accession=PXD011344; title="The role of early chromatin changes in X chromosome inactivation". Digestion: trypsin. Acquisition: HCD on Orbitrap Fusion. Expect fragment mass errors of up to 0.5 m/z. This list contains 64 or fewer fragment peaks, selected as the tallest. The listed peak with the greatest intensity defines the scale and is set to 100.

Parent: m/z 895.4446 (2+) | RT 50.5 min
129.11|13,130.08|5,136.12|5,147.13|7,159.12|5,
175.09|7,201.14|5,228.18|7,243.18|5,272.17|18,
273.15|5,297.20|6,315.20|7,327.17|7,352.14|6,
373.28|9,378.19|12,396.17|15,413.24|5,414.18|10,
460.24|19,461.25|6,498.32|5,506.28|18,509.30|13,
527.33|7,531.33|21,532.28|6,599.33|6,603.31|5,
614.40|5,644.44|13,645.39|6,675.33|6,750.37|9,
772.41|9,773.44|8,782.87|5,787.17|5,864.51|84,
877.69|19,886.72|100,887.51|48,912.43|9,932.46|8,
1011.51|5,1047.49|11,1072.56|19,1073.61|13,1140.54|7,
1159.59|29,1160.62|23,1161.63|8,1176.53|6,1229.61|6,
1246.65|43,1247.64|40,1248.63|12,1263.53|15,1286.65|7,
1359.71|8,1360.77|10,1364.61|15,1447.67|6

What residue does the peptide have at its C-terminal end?
Arginine, i.e. R.

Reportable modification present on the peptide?
Nope.

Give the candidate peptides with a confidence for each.
QGGTSLSSWNQLASTPR [0.99]

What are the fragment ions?
159.12	imm. W
175.09	y1
243.18	b3
272.17	y2
327.17	b4-NH3
373.28	y3
413.24	b5-H2O
414.18	b5-NH3
460.24	y4
461.25	y4 M+1
527.33	b6-NH3
531.33	y5
532.28	y5 M+1
603.31	a7
614.40	b7-NH3
644.44	y6
645.39	y6 M+1
772.41	y7
886.72	p-H2O++
1072.56	y9
1073.61	y9 M+1
1159.59	y10
1160.62	y10 M+1
1229.61	y11-NH3
1246.65	y11
1247.64	y11 M+1
1359.71	y12

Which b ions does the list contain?
b3.

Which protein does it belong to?
Centrosomal protein of 68 kDa (Cep68, Q8C0D9), residues 369 to 385.

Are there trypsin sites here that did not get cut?
None present.

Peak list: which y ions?
y1, y2, y3, y4, y5, y6, y7, y9, y10, y11 and y12.